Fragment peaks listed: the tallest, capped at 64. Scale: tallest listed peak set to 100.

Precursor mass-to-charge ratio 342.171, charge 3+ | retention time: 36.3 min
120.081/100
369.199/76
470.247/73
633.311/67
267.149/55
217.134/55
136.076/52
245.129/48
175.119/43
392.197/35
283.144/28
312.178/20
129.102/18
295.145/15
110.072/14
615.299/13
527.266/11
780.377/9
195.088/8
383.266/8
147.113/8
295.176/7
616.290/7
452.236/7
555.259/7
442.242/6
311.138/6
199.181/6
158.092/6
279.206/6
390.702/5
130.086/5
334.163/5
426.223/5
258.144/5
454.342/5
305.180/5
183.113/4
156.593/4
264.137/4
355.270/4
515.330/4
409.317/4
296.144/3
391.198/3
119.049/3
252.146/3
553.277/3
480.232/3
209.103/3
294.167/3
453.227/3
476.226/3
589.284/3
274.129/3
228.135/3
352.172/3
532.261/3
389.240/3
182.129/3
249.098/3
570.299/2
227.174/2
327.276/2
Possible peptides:
1. PFFYTGHR (secure, 99%)
Calculated mass: 1023.4926 Da; Matched intensity: 82%; Bond coverage: 6 of 7; Measured neutral mass: 1023.491 Da; Stretches of unproven order: P1-F2
Assigned peaks: 110.072: immonium H, 120.081: immonium F, 136.076: immonium Y, 156.593: y2^2, 158.092: y1-17, 175.119: y1, 195.088: internal GH, 217.134: a2, 245.129: b2, 267.149: internal FF-28, 283.144: internal FY-28, 294.167: y2-18, 295.145: internal FF, 311.138: internal FY, 312.178: y2, 352.172: y3-17, 369.199: y3, 392.197: b3, 452.236: y4-18, 470.247: y4, 527.266: a4, 555.259: b4, 615.299: y5-18, 616.290: y5-17, 633.311: y5, 780.377: y6

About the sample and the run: The sample under study is from Homo sapiens. Proteins were proteolysed with trypsin. The fragments were produced by HCD.